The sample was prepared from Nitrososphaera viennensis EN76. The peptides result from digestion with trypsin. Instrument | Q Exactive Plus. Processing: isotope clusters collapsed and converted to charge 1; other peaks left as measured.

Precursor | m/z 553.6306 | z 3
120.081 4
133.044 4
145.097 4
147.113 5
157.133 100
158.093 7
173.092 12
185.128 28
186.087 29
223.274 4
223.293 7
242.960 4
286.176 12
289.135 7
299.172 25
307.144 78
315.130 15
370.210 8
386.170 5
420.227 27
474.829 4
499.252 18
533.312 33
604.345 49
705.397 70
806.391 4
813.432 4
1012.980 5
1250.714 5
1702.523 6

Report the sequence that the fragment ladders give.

A neutral mass of 1657.870 Da follows from the precursor at m/z 553.6306 with charge 3+.

Here is the y series, read from the C-terminus and starting from water plus a proton (19.018):
y1 147.113: +128.095 = K
y2 307.144: +160.031 = C(+57.02)
y3 420.227: +113.083 = L/I
y4 533.312: +113.085 = L/I
y5 604.345: +71.033 = A
y6 705.397: +101.052 = T
How far from the last y ion to MH+? 953.48 = a stretch of undetermined residues

b series, reading in from the N-terminus, initial value a proton (1.007):
b2 185.128: +184.121 = maybe A + L/I; order not shown
b3 299.172: +114.044 = N
b4 370.210: +71.038 = A
b5 499.252: +129.042 = E

The complement of y 705.397 lies 455.24 from b 499.252: a stretch of undetermined residues

What the steps support is [184.121 Da]NAE[455.24 Da]TALLC[+57.0215]K; they leave the rest open. L stands for leucine or isoleucine, which have the same mass.

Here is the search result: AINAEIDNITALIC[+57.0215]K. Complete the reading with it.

The gap of 184.121 is AI, calculated 184.121.
The gap of 455.24 is IDNI, calculated 455.238.
Its calculated mass is 1657.871 Da, and the precursor gives 1657.870.

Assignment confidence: very high, 99%
Ions assigned:
157.133  a2
307.144  y2
705.397  y6
604.345  y5
533.312  y4
186.087  internal NA
185.128  b2
420.227  y3
299.172  b3
499.252  b5
315.130  internal NAE
286.176  internal ITA
173.092  internal TA
370.210  b4
158.093  internal NA-28
289.135  y2-18
147.113  y1
145.097  internal TA-28
133.044  imm(C(cam))